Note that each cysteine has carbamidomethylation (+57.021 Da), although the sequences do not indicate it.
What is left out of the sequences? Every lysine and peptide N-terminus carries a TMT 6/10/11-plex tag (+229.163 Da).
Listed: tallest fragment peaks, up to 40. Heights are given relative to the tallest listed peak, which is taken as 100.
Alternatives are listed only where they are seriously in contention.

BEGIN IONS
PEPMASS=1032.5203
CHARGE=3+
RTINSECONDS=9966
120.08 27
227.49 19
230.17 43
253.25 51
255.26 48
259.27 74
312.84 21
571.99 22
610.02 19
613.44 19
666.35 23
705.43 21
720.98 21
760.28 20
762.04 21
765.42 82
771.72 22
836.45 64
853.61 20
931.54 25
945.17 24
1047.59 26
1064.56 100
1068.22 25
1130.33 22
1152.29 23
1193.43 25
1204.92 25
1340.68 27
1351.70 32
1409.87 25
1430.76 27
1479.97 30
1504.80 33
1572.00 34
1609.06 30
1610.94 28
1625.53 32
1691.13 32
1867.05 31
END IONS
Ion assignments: 1064.56 -> b7 | 765.42 -> b4 | 836.45 -> b5 | 230.17 -> cleaved tag | 120.08 -> immonium F | 1340.68 -> b9 | 666.35 -> b3 | 705.43 -> y4
Top hit: LCYVALDFEQEM[Oxidation]QTAATSSSLEK [0.90]
Modified residues: oxidation on M12
Monoisotopic mass: 3094.5244 Da
Precursor mass error: +4.7 ppm
Explained intensity: 30%
Bond coverage: 6 of 22
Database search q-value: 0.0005
Precursor neutral mass: 3094.539 Da

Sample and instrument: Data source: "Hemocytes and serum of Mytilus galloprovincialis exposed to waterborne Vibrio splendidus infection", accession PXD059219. The sample material stems from Mytilus galloprovincialis. The sample: run type: fraction series; material: hemocytes; tmt mix: 5 control and 5 Vibrio splendidus infected pools; fraction: high pH fraction 6. Proteins were digested with trypsin. Data acquired on LTQ Orbitrap Elite.